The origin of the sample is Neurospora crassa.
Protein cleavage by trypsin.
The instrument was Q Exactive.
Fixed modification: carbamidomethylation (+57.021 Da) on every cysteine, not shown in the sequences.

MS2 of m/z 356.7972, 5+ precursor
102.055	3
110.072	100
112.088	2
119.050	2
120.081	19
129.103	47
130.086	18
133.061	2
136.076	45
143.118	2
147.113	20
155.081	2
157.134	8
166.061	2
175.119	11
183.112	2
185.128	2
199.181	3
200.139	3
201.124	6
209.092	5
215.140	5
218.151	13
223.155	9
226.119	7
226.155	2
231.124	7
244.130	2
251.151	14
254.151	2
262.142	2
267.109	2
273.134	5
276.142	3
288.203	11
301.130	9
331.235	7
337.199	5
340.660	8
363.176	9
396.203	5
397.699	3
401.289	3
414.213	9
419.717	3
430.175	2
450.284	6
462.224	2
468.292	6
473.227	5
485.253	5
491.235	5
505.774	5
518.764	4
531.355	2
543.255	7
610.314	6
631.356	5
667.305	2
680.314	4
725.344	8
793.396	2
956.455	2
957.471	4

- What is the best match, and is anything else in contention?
  IDKHLYHELYHLAK (near certain)

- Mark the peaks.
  {"y1": 147.11, "y2": 218.15, "y3": 331.24, "y4": 468.29, "y5": 631.36, "y8^2": 505.77, "b8^2": 518.76, "y1-H2O": 129.10, "y1-NH3": 130.09, "y2-H2O": 200.14, "y4-H2O": 450.28, "a2": 201.12, "internal LA-CO": 157.13, "internal LA": 185.13, "internal HL-CO": 223.16, "internal DK": 244.13, "internal HL": 251.15, "internal HE": 267.11, "internal YH-CO": 273.13, "internal YH": 301.13, "internal HLY": 414.21, "internal YHE": 430.18, "internal YHLA": 485.25, "internal LYHE": 543.26, "imm. E": 102.06, "imm. H": 110.07, "imm. Y": 136.08}

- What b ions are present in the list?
  b8.

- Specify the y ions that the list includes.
  y1, y2, y3, y4, y5 and y8.

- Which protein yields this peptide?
  Ribosomal protein L19 (NCU05804, Q7S5N9), residues 115 to 128.

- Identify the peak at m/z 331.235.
  The peak at m/z 331.235 is assigned to y3, which represents the last 3 residues (LAK), charge 1+.